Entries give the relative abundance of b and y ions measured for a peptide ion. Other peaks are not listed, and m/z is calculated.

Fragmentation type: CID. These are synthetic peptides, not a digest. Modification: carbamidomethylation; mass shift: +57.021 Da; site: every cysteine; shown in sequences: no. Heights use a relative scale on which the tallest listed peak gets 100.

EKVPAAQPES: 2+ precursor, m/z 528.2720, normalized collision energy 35
235.092 3 y2
258.145 6 b2
298.674 1 b6++
332.145 100 y3
357.213 33 b3
411.229 3 b8++
454.266 17 b4
460.204 44 y4
463.751 5 y9++
475.751 68 b9++
596.340 21 b6
602.278 5 y6
699.331 88 y7
724.399 43 b7
798.399 21 y8
821.452 2 b8
950.494 3 b9

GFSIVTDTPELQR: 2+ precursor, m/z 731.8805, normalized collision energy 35
292.129 4 b3
303.178 5 y2
405.213 7 b4
416.262 5 y3
504.282 19 b5
529.777 2 y9++
545.304 2 y4
586.320 4 y10++
605.329 13 b6
629.836 6 y11++
642.357 65 y5
703.370 5 y12++
720.356 10 b7
743.405 33 y6
821.404 31 b8
858.432 42 y7
959.479 100 y8
1047.499 3 b10
1058.548 48 y9
1160.583 5 b11
1171.632 3 y10
1258.664 1 y11
1288.642 5 b12

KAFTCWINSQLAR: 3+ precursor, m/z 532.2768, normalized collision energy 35
175.119 4 y1
244.153 1 y4++
246.156 14 y2
287.669 7 y5++
344.690 21 y6++
347.208 6 b3
359.240 27 y3
397.686 33 b6++
401.233 9 y7++
448.255 6 b4
454.228 70 b7++
487.299 22 y4
494.272 6 y8++
511.250 30 b8++
554.766 18 b9++
574.331 35 y5
608.286 13 b5
618.795 16 b10++
624.811 3 y10++
675.337 16 b11++
688.374 100 y6
698.346 2 y11++
710.856 12 b12++
733.864 2 y12++
794.365 53 b6
801.458 6 y7
907.449 25 b7
1021.492 6 b8

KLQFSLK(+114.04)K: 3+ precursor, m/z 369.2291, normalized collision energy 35
147.113 15 y1
195.129 7 y2++
242.186 11 b2
251.671 17 y3++
259.160 6 b4++
295.187 20 y4++
302.676 53 b5++
359.218 16 b6++
389.251 96 y2
432.751 6 y6++
480.287 9 b7++
489.293 39 y7++
502.335 100 y3
517.313 57 b4
589.367 29 y4
604.345 27 b5
717.429 6 b6
736.435 7 y5

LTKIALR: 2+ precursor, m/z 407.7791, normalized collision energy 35
175.119 10 y1
215.139 14 b2
288.203 6 y2
300.713 100 y5++
343.234 8 b3
351.237 12 y6++
359.240 48 y3
456.318 18 b4
472.324 100 y4
527.355 5 b5
600.419 89 y5
640.439 4 b6
701.467 2 y6

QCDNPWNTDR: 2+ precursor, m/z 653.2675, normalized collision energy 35
289.096 3 b2
290.146 7 y2
391.194 22 y3
394.688 4 y6++
404.123 2 b3
451.709 2 y7++
505.237 36 y4
518.166 7 b4
589.238 3 y9++
691.316 9 y5
788.369 100 y6
801.298 2 b6
902.411 11 y7
915.341 2 b7
1017.438 13 y8
1131.416 3 b9

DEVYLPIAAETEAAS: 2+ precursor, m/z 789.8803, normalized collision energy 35
245.077 4 b2
344.145 13 b3
478.214 5 y5
507.209 18 b4
607.257 16 y6
620.293 64 b5
678.294 20 y7
717.345 4 b6
749.331 25 y8
830.429 22 b7
862.415 2 y9
901.467 20 b8
959.468 100 y10
972.504 23 b9
1072.552 29 y11
1101.546 9 b10
1202.594 2 b11
1235.615 8 y12
1331.637 4 b12
1402.674 4 b13